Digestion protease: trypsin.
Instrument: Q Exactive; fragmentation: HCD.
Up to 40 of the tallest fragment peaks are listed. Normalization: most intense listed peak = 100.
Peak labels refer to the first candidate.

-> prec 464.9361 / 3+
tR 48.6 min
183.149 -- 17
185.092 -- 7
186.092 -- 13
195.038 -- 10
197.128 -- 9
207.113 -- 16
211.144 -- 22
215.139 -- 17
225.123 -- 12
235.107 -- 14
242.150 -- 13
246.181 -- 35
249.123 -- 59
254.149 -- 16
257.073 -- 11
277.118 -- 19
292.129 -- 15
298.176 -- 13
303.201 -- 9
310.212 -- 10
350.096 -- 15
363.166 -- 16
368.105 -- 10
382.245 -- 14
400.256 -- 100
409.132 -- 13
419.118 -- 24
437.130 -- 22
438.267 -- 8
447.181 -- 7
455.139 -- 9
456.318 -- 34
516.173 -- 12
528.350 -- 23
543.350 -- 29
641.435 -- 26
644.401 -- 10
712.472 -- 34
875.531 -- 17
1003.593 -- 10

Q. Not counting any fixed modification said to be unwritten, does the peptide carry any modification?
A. No, there is none to report.

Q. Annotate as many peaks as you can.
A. 246.181: y(2), 303.201: y(3), 400.256: y(4), 528.350: y(5), 641.435: y(6), 712.472: y(7), 875.531: y(8), 438.267: y(8)++, 1003.593: y(10), 277.118: b(2), 382.245: y(4)-H2O, 249.123: a(2), 207.113: AY-CO internal, 235.107: AY internal, 242.150: LGA internal, 254.149: PGV internal, 292.129: GAY internal, 363.166: GAYA internal

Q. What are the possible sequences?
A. FELGAYALKPGVK
P(correct): 0.99

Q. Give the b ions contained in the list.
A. b2.

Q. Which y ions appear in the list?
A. y2, y3, y4, y5, y6, y7, y8 and y10.

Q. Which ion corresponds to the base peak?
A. m/z 400.256: y(4), the last 4 residues (PGVK), charge 1+.